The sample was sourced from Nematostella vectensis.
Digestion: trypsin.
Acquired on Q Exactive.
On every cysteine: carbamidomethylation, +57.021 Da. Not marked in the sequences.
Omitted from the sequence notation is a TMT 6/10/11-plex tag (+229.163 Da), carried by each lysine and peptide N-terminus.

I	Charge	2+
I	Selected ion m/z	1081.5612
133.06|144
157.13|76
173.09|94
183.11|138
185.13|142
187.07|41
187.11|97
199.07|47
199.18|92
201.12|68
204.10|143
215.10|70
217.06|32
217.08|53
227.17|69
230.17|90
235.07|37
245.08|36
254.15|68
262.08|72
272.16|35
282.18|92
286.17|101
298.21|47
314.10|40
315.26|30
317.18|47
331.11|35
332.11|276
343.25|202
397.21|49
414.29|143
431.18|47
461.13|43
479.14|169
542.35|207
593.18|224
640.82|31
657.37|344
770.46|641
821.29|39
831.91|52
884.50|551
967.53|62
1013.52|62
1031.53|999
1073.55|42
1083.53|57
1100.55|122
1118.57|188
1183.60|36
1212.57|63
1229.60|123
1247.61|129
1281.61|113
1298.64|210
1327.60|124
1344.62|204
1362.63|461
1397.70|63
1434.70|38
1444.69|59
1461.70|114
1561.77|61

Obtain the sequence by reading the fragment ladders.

Precursor record: m/z 1081.5612 | charge 2+ | neutral mass 2161.108 Da.

y ladder from the C-terminus, baseline water + proton = 19.018:
y1 133.06: +114.04 = N
y2 204.10: +71.04 = A
y3 317.18: +113.08 = L/I
Final y -> MH+: 1844.94 = residues left unassigned

Starting from a proton (1.007), the b series reads from the N-terminus:
b1 343.25: +342.24 = L/I with the terminal +229.16
b2 414.29: +71.04 = A
b3 542.35: +128.06 = Q
b4 657.37: +115.02 = D
b5 770.46: +113.09 = L/I
b6 884.50: +114.04 = N
b7 1031.53: +147.03 = M(+15.99)
b8 1118.57: +87.04 = S
b9 1247.61: +129.04 = E
b10 1362.63: +115.02 = D
b11 1461.70: +99.07 = V

Joining the ladders at b 1461.70 and y 317.18: 384.24 = residues left unassigned

Together the steps give LAQDLNM[Oxidation]SEDV[gap 384.24]LAN, with each open stretch written as its mass. Each L may be isoleucine.

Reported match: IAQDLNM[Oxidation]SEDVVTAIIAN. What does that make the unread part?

VTAI weighs 384.237, for the gap of 384.24.
Total: 2161.114 Da calculated, 2161.108 Da from the precursor.

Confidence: secure
Peak labels: 1031.53 = b7, 770.46 = b5, 884.50 = b6, 1362.63 = b10, 657.37 = b4, 332.11 = internal SED, 1298.64 = b10-CH4SO, 542.35 = b3, 1344.62 = b10-H2O, 343.25 = b1, 1118.57 = b8, 479.14 = internal M[Oxidation]SED, 133.06 = y1, 204.10 = y2, 414.29 = b2, 185.13 = internal AI, 183.11 = internal VT-H2O, 1247.61 = b9, 1229.60 = b9-H2O, 1100.55 = b8-H2O, 1461.70 = b11, 286.17 = internal TAI, 187.11 = internal DV-CO, 173.09 = internal TA, 199.18 = internal II-CO, 230.17 = whole tag, 157.13 = internal AI-CO, 262.08 = internal NM[Oxidation], 215.10 = internal DV, 227.17 = internal II, 254.15 = internal VTA-H2O, 201.12 = internal VT, 1397.70 = b11-CH4SO, 967.53 = b7-CH4SO, 1013.52 = b7-H2O, 217.08 = internal SE, 317.18 = y3, 298.21 = internal AII, 431.18 = internal SEDV, 199.07 = internal SE-H2O, 187.07 = y2-NH3, 314.10 = internal SED-H2O, 235.07 = internal M[Oxidation]S, 245.08 = internal ED, 1183.60 = b9-CH4SO, 272.16 = internal VTA, 217.06 = internal M[Oxidation]S-H2O, 315.26 = a1